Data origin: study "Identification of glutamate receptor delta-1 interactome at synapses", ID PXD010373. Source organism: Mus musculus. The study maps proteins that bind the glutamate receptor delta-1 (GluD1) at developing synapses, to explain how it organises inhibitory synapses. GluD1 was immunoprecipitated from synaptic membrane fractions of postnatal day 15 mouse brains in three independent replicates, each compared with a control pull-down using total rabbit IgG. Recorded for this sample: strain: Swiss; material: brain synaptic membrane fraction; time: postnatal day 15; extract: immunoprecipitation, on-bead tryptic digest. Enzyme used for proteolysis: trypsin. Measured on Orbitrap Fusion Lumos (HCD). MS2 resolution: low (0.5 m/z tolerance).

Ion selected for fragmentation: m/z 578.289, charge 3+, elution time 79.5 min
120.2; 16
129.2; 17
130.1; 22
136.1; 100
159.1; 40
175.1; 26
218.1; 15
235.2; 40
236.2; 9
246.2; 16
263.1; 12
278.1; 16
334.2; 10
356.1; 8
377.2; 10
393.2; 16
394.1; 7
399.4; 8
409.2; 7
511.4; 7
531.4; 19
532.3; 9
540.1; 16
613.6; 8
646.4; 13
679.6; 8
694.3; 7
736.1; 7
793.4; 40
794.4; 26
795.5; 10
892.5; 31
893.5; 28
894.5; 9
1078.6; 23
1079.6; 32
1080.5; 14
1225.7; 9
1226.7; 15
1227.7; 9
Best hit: VYNMFWVFDEVKR
Estimated confidence: 0.99
Other possibilities: none in contention
Calculated mass: 1731.8443 Da; Share of listed intensity explained: 61%; Protein match: ATP-binding cassette sub-family D member 2 (Abcd2, Q61285); Organism: Mus musculus; Order not fixed by the main ion series: V1-Y2, E10-K12
Peak labels: 175.1 (y1) | 531.4 (y4) | 646.4 (y5) | 793.4 (y6) | 892.5 (y7) | 1078.6 (y8) | 540.1 (y8++) | 1225.7 (y9) | 613.6 (y9++) | 409.2 (y9+++) | 736.1 (y11++) | 263.1 (b2) | 377.2 (b3) | 235.2 (a2) | 120.2 (F immonium) | 136.1 (Y immonium) | 159.1 (W immonium) | 532.3 (y4 isotope) | 794.4 (y6 isotope)